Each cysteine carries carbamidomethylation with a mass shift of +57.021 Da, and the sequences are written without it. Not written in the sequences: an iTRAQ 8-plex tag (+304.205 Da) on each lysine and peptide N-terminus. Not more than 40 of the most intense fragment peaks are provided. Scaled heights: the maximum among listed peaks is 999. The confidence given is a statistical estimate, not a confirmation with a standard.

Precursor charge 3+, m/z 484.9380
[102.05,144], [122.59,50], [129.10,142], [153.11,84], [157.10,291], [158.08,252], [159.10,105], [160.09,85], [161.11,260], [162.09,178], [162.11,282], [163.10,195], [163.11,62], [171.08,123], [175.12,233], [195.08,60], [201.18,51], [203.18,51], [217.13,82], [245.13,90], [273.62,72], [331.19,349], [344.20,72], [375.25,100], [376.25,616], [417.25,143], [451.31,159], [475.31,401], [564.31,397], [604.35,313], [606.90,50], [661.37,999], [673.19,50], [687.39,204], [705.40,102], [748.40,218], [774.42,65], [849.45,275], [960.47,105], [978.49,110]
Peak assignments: 102.05: imm. E | 175.12: y(1) | 217.13: PF-CO internal | 245.13: PF internal | 331.19: y(5)²⁺ | 376.25: b(1) | 417.25: y(3) | 475.31: b(2) | 564.31: y(4) | 604.35: b(3) | 661.37: y(5) | 687.39: b(4)-H2O | 705.40: b(4) | 748.40: y(6) | 774.42: b(5)-H2O | 849.45: y(7) | 960.47: y(8)-H2O | 978.49: y(8)
Candidate sequences:
1) AVETSPFLER, 99%
Mods: only the fixed ones
Chemical formula: C58[13C]7H105N16[15N]O20
Calculated mass: 1451.7927 Da
Precursor mass error: -0.4 ppm
Cleavages seen: 8 of 9
Residues the ladder does not order: L8-E9

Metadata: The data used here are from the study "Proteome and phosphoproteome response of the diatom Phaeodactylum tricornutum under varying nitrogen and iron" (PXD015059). Taxon: Phaeodactylum tricornutum. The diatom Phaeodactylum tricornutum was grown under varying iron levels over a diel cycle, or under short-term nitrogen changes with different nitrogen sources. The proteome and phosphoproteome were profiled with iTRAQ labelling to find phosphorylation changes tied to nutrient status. MS instrument: LTQ Orbitrap Velos.